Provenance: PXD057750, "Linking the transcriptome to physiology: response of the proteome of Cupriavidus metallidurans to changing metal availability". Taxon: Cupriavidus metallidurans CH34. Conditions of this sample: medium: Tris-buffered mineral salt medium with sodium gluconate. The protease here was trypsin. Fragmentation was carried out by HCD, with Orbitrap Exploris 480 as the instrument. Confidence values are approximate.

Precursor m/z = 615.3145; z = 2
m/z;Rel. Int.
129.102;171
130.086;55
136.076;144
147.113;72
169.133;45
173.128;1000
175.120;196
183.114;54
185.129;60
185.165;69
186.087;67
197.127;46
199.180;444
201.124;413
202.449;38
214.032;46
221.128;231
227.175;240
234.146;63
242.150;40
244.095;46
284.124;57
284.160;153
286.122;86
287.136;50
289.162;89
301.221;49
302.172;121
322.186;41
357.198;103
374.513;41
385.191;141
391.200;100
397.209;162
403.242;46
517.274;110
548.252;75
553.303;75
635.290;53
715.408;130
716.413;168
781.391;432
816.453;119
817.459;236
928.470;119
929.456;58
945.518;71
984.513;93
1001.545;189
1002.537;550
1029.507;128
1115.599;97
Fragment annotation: 147.11 (y1), 234.15 (y2), 397.21 (y3), 553.30 (y5), 781.39 (y7), 391.20 (y7²⁺), 928.47 (y8), 1029.51 (y9), 201.12 (b2), 302.17 (b3), 129.10 (y1-H2O), 130.09 (y1-NH3), 183.11 (b2-H2O), 284.16 (b3-H2O), 173.13 (a2), 286.12 (int PMG), 385.19 (int PMGV), 548.25 (int PMGVY), 635.29 (int PMGVYS), 136.08 (immonium Y)
Potential peptides:
1) TVTFPMGVYSK: 99%
Elemental formula: C57H88N12O16S
Theoretical neutral mass: 1228.6162 Da
Error: -1.4 ppm
Bonds covered: 7 of 10
Organism: Cupriavidus metallidurans
Neutral mass: 1228.614 Da
Cleavage: one end was not made by the enzyme
Order not shown by the fragments: T1-V2, P5-M6, G7-V8